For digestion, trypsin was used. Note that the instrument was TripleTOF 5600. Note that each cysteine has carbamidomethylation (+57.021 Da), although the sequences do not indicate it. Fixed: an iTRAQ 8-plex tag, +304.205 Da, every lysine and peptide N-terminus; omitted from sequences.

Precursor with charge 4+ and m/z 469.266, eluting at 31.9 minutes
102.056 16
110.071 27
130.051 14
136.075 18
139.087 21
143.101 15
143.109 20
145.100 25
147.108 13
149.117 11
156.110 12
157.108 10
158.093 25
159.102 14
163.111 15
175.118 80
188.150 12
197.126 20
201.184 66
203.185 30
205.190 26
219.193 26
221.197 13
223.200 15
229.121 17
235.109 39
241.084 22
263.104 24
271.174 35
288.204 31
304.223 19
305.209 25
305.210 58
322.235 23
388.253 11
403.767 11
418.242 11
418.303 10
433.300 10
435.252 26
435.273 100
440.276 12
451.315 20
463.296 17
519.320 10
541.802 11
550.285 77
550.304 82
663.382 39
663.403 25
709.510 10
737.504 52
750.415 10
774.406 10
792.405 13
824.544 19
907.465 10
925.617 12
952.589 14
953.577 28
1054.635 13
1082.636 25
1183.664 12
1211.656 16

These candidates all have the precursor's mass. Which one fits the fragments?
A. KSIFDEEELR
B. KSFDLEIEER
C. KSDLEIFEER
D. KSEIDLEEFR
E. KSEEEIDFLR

E, KSEEEIDFLR. The b and y ion matches total 4 for A, 3 for B, 3 for C, 4 for D and 10 for E.

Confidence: very high
Annotated peaks:
| m/z | ion |
|---|---|
| 102.06 | immonium E |
| 157.11 | y1-H2O+ |
| 158.09 | y1-NH3+ |
| 175.12 | y1+ |
| 271.17 | y2-NH3+ |
| 288.20 | y2+ |
| 305.21 | tag ion |
| 403.77 | b2-H2O++ |
| 418.24 | y3-NH3+ |
| 435.27 | y3+ |
| 550.30 | y4+ |
| 663.38 | y5+ |
| 709.51 | a1+ |
| 737.50 | b1+ |
| 774.41 | y6-H2O+ |
| 824.54 | b2+ |
| 953.58 | b3+ |
| 1054.64 | a4+ |
| 1082.64 | b4+ |
| 1211.66 | b5+ |